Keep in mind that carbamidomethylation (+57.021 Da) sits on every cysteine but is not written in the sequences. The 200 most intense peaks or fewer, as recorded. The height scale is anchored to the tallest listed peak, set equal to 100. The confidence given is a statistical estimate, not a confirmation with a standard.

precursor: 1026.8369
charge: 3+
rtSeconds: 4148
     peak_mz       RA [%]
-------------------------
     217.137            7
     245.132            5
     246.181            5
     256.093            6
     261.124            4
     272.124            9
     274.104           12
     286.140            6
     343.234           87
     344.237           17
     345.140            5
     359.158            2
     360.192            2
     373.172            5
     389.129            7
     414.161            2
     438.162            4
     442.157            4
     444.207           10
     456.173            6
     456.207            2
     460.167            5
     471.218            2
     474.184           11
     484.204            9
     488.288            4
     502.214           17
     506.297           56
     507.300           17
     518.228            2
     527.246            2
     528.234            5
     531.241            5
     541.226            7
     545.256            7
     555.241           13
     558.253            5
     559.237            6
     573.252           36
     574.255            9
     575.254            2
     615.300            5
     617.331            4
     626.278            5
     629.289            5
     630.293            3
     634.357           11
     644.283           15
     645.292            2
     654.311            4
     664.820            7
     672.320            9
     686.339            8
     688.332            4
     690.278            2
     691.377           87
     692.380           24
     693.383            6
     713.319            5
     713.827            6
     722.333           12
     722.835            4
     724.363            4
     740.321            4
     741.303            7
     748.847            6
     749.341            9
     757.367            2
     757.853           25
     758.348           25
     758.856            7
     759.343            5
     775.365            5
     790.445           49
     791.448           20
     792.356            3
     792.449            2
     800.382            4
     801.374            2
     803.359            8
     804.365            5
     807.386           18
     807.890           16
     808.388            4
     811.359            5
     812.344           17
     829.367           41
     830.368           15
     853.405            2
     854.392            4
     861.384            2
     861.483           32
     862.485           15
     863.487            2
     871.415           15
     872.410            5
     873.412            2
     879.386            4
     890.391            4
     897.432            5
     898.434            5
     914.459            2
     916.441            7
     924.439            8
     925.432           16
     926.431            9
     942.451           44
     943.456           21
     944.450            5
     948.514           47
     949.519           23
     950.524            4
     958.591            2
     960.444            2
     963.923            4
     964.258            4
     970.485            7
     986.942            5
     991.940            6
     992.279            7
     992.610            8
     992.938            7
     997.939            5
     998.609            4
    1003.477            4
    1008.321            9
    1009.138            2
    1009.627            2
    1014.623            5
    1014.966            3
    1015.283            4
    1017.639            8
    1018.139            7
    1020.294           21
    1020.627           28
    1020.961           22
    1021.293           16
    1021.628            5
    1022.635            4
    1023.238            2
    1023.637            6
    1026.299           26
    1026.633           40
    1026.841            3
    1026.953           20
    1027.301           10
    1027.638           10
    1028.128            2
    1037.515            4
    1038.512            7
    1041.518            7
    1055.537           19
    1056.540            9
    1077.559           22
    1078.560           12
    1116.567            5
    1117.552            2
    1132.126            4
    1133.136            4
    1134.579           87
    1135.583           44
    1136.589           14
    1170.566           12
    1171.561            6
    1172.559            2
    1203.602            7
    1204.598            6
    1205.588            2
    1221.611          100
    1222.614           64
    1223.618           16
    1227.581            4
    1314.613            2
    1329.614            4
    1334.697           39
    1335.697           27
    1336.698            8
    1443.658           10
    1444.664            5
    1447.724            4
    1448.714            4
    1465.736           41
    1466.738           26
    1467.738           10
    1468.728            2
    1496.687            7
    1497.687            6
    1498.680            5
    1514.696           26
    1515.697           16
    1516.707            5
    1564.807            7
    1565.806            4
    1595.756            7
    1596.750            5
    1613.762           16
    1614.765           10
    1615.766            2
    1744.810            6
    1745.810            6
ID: AEASDVANAILDGTDAVMLSGESAVGQYPVK [0.99]
PTMs: none
Formula: C131H212N34O49S
Theoretical neutral mass: 3077.4863 Da
Matched intensity: 70%
Protein match: Pyruvate kinase 1 (pyk1, Q55863)
Precursor neutral mass: 3077.489 Da
Marked peaks: {"1221.611": "y12", "1134.579": "y11", "343.234": "y3", "691.377": "y6", "1222.614": "y12 iso1", "506.297": "y4", "790.445": "y7", "948.514": "y9", "942.451": "b10", "1135.583": "y11 iso1", "829.367": "b9", "1465.736": "y14", "1334.697": "y13", "573.252": "b6", "861.483": "y8", "1335.697": "y13 iso1", "1466.738": "y14 iso1", "1514.696": "b16", "692.380": "y6 iso1", "949.519": "y9 iso1", "1077.559": "y10", "943.456": "b10 iso1", "791.448": "y7 iso1", "1055.537": "b11", "344.237": "y3 iso1", "507.300": "y4 iso1", "812.344": "b9-NH3", "1515.697": "b16 iso1", "925.432": "b10-NH3", "1223.618": "y12 iso2", "1613.762": "b17", "830.368": "b9 iso1", "644.283": "b7", "862.485": "y8 iso1", "1136.589": "y11 iso2", "555.241": "b6-H2O", "1170.566": "b12", "1078.560": "y10 iso1", "274.104": "int. ASD", "474.184": "b5", "634.357": "y5", "1443.658": "b15", "1467.738": "y14 iso2", "1614.765": "b17 iso1", "1056.540": "b11 iso1", "574.255": "b6 iso1", "926.431": "b10-NH3 iso1", "272.124": "b3", "924.439": "b10-H2O", "1336.698": "y13 iso2", "389.129": "int. DGTD", "545.256": "a6", "741.303": "b8-NH3", "1595.756": "b17-H2O", "1564.807": "y15", "217.137": "int. ML-CO", "1496.687": "b16-H2O", "1203.602": "y12-H2O", "1038.512": "b11-NH3", "1204.598": "y12-H2O iso1", "1171.561": "b12 iso1", "1497.687": "b16-H2O iso1", "456.173": "b5-H2O", "693.383": "y6 iso2", "1744.810": "b18", "256.093": "int. ASD-H2O", "286.140": "int. DVA", "1745.810": "b18 iso1", "1596.750": "b17-H2O iso1", "1116.567": "y11-H2O", "373.172": "int. ASDV", "1498.680": "b16-H2O iso2", "246.181": "y2", "245.132": "int. ML", "626.278": "b7-H2O", "1444.664": "b15 iso1", "811.359": "b9-H2O", "345.140": "int. GTDA", "1516.707": "b16 iso2", "950.524": "y9 iso2", "1227.581": "b13", "1565.806": "y15 iso1", "1448.714": "y14-NH3", "1447.724": "y14-H2O", "1003.477": "y20-H2O++", "740.321": "b8-H2O", "617.331": "y5-NH3", "261.124": "int. YP", "724.363": "y14-H2O++", "488.288": "y4-H2O", "1026.841": "prec+++", "1615.766": "b17 iso2", "575.254": "b6 iso2", "1117.552": "y11-NH3", "792.449": "y7 iso2", "360.192": "int. YPV", "801.374": "a9", "1172.559": "b12 iso2", "914.459": "a10", "863.487": "y8 iso2", "359.158": "b4"}

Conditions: Sample origin: Synechocystis sp. PCC 6803 substr. GT-I. The proteins were cleaved with trypsin. Peptides were fragmented with HCD and the spectra were recorded on Q Exactive HF.